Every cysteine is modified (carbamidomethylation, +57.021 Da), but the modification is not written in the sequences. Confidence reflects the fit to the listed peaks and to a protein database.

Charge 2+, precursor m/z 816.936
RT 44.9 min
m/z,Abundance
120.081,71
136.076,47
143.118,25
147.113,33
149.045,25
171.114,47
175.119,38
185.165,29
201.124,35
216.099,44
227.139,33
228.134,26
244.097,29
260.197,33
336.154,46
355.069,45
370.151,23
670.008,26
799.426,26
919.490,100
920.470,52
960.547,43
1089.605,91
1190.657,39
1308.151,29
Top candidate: VAGTNTGITALQMDIK
Confidence in the match: strong
PTMs: none
Molecular formula: C69H121N19O24S
Bonds covered: 7 of 15
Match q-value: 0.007
Observed mass: 1631.857 Da
Fragment annotation: a2 143.118; y1 147.113; b2 171.114; b3 228.134; y2 260.197; y8 919.490; y10 1089.605; y11 1190.657

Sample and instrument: Proteolytic enzyme: trypsin. Mass spectrometer: LTQ Orbitrap. Fragmentation method: HCD.